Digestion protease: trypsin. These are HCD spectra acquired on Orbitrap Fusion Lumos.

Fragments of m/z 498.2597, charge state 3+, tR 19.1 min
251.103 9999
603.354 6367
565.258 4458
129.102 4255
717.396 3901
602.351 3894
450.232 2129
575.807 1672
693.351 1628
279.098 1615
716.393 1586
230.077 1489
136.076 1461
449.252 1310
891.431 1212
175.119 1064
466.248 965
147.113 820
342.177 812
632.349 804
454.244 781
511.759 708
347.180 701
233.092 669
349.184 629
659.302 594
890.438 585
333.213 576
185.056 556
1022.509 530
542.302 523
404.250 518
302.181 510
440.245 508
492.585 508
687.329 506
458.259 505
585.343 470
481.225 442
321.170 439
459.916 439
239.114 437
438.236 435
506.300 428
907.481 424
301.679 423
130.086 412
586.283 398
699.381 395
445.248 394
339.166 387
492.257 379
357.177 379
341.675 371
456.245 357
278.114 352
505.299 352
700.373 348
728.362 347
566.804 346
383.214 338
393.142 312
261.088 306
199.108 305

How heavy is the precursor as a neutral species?
Take the m/z, subtract 1.00728, multiply what remains by 3, and you get 1491.757 Da.

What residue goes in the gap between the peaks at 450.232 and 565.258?
A difference of 115.026 is observed; it matches aspartate (D), residue mass 115.027.

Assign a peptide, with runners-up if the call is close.
DNLKDTLKDTSSR
Confidence in the match: 99%

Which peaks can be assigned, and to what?
y1 = 175.119, b2 = 230.077, y6^2+ = 347.180, y3 = 349.184, y4 = 450.232, y8^2+ = 454.244, b8-NH3^2+ = 456.245, int(LKDT) = 458.259, y12^3+ = 459.916, p-H2O^3+ = 492.257, p-NH3^3+ = 492.585, y9^2+ = 511.759, y5 = 565.258, y10-H2O^2+ = 566.804, y10^2+ = 575.807, b5 = 586.283, y11^2+ = 632.349, b6 = 687.329, y6 = 693.351, y8 = 907.481, y9 = 1022.509
Probably mixed in: DYNPTASVK (2+), giving y1 = 147.113, b2 = 279.098, y3 = 333.213, b3 = 393.142, y4 = 404.250, y5 = 505.299, y6 = 602.351, y7 = 716.393